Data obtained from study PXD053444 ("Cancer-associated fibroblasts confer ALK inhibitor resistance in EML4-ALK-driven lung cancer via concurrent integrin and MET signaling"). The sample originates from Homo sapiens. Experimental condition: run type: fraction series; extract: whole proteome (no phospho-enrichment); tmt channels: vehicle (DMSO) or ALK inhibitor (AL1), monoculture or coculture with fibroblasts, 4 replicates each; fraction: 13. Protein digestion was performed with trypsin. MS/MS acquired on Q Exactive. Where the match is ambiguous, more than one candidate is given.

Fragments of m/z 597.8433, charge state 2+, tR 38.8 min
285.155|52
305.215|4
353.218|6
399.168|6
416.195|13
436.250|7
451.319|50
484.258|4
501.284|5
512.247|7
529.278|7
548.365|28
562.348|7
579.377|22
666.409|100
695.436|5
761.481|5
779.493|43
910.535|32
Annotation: 285.155 is b3; 305.215 is intact tag; 399.168 is b4-NH3; 416.195 is b4; 451.319 is y1; 501.284 is a5; 512.247 is b5-NH3; 529.278 is b5; 562.348 is y2-NH3; 579.377 is y2; 666.409 is y3; 761.481 is y4-H2O; 779.493 is y4; 910.535 is y5
Best hit: GNIMLSQK[TMTpro] 99%
Theoretical neutral mass: 1193.6763 Da; Error: -3.5 ppm; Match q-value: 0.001; Source protein: Peroxisomal multifunctional enzyme type 2 (HSD17B4, P51659); Species: Homo sapiens; Neutral mass: 1193.672 Da; Order not fixed by the main ion series: G1-I3